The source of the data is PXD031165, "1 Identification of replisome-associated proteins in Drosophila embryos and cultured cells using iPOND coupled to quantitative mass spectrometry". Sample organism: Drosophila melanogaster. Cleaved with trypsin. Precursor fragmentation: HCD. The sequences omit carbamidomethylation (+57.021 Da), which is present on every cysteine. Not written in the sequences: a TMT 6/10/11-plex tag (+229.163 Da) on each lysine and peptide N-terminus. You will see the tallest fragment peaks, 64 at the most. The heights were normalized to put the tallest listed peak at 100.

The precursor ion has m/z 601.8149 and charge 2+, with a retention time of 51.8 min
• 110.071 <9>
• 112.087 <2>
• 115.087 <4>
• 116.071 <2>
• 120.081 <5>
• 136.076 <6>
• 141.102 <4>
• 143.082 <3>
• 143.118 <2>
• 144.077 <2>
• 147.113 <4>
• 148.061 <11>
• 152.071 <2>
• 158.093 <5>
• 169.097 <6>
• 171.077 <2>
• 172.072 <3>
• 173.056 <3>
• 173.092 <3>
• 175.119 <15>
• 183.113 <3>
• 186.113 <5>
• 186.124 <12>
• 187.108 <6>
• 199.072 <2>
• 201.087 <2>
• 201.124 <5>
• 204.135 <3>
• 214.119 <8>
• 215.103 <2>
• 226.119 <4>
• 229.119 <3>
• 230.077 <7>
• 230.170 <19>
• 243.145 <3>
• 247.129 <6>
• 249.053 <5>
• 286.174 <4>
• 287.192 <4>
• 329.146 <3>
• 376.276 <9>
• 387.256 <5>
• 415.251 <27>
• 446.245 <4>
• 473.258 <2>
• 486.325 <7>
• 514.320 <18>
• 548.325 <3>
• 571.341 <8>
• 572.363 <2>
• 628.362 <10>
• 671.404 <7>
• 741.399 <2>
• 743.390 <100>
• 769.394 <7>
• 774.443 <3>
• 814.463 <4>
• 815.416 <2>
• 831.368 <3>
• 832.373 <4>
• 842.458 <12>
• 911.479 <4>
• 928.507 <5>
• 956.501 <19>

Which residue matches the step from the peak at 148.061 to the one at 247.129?
The distance between the peaks is 99.068, which fits the residue mass of valine (V), 99.068.

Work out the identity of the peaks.
148.061 → y(1) +E
247.129 → y(2) +V
287.192 → b(1) +G
415.251 → b(2) +Q
514.320 → b(3) +V
571.341 → b(4) +G
628.362 → b(5) +G
743.390 → b(6) +D
842.458 → b(7) +V
956.501 → b(8) +N
229.119 → y(2)-H2O
387.256 → a(2)
486.325 → a(3)
814.463 → a(7)
928.507 → a(8)
173.056 → int. GD
186.124 → int. VN-CO
187.108 → int. DV-CO
214.119 → int. VN
215.103 → int. DV
230.077 → int. GGD
329.146 → int. DVN
230.170 → intact tag

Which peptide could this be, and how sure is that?
GQVGGDVNVE, 0.99

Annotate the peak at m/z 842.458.
m/z 842.458 represents b(7), namely the first 7 residues (GQVGGDV), charge 1+.

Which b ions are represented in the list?
b1, b2, b3, b4, b5, b6, b7 and b8.